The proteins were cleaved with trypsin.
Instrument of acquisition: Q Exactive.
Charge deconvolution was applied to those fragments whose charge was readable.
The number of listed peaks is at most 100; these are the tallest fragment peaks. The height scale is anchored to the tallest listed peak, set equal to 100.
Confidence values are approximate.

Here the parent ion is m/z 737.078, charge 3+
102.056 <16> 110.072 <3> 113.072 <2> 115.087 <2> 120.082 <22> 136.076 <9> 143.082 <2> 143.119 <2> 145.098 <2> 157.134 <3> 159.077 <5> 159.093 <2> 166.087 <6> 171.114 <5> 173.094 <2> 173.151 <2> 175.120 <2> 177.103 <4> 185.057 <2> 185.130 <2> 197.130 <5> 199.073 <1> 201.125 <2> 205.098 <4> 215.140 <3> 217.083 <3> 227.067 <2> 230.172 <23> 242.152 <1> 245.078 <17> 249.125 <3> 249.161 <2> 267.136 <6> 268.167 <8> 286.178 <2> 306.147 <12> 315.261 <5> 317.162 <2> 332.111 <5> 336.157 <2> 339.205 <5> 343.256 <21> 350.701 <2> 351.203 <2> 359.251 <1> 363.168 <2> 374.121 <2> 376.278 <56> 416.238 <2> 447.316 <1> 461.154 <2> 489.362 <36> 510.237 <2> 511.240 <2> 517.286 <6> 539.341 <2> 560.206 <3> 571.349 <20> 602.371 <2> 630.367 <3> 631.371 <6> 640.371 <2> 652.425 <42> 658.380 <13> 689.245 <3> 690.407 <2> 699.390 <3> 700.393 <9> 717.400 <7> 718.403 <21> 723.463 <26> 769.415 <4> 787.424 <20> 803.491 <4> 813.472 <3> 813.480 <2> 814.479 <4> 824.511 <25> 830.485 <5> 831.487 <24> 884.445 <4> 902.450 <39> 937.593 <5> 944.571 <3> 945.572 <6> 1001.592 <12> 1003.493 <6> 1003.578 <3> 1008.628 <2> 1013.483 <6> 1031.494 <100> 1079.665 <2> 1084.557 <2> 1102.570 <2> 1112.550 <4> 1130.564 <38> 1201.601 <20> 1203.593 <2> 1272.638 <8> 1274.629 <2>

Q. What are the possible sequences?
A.
  (+229.16)-LPMSEDEVAALTAYIK(+229.16) (99%)

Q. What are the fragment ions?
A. 102.056 [imm. E]; 115.087 [internal AA-28]; 136.076 [imm. Y]; 143.082 [internal AA]; 143.119 [internal VA-28]; 145.098 [internal TA-28]; 157.134 [internal AL-28]; 171.114 [internal VA]; 173.094 [internal TA]; 185.130 [internal AL]; 197.130 [internal LT-18]; 199.073 [internal SE-18]; 215.140 [internal LT]; 217.083 [internal SE]; 227.067 [internal ED-18]; 230.172 [intact tag]; 242.152 [internal VAA]; 245.078 [internal ED]; 268.167 [internal ALT-18]; 286.178 [internal ALT]; 315.261 [a1]; 332.111 [internal SED]; 336.157 [internal TAY]; 343.256 [b1]; 359.251 [y1-17]; 374.121 [internal EDE]; 376.278 [y1]; 461.154 [internal SEDE]; 489.362 [y2]; 560.206 [internal PMSED]; 571.349 [b3]; 640.371 [b4-18]; 652.425 [y3]; 658.380 [b4]; 689.245 [internal PMSEDE]; 723.463 [y4]; 769.415 [b5-18]; 787.424 [b5]; 824.511 [y5]; 884.445 [b6-18]; 902.450 [b6]; 937.593 [y6]; 1003.493 [a7]; 1008.628 [y7]; 1013.483 [b7-18]; 1031.494 [b7]; 1079.665 [y8]; 1102.570 [a8]; 1112.550 [b8-18]; 1130.564 [b8]; 1201.601 [b9]; 1272.638 [b10]

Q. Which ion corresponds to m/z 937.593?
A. The peak at m/z 937.593 belongs to y6, i.e. the last 6 residues (LTAYIK), charge 1+.

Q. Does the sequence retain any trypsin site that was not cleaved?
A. Missed cleavages: none.

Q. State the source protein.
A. cytochrome-c oxidase (coxM, Q0JZI0), residues 366 to 381.